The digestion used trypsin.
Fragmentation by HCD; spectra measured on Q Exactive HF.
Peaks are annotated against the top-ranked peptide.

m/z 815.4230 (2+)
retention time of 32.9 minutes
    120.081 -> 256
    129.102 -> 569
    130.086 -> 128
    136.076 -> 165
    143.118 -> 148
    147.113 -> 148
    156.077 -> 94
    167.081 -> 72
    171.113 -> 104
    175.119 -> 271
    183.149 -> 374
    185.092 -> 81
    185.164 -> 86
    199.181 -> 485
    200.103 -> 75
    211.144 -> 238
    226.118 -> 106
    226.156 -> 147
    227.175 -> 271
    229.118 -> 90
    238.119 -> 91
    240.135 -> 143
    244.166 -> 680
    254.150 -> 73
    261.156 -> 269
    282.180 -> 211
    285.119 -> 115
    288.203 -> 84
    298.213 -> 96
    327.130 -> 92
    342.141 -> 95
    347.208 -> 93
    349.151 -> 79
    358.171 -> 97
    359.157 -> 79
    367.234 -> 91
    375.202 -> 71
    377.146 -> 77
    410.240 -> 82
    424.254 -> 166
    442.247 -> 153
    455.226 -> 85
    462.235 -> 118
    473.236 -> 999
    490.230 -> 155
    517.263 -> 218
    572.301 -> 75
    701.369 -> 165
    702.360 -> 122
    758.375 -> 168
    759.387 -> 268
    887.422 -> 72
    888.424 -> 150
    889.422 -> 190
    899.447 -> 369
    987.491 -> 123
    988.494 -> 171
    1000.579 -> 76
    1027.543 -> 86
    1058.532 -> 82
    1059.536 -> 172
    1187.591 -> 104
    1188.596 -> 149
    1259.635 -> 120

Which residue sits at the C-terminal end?
Lysine (K)

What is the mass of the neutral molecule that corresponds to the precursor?
1628.831 Da, obtained as 2 × (m/z − 1.00728).

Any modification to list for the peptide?
No, there is none to report.

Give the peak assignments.
147.113 [y1 +K] | 244.166 [y2 +P] | 899.447 [y9] | 1027.543 [y10 +K] | 701.369 [y14^2+] | 229.118 [b2 +ID] | 490.230 [b5 +FGG] | 1188.596 [b12] | 129.102 [y1-18] | 130.086 [y1-17] | 226.156 [y2-18] | 424.254 [y4-18] | 462.235 [a5] | 375.202 [FGGL internal] | 377.146 [DFGG internal] | 120.081 [imm. F]

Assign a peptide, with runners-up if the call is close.
IDFGGLKPSGSEPTPK (prob. 0.90)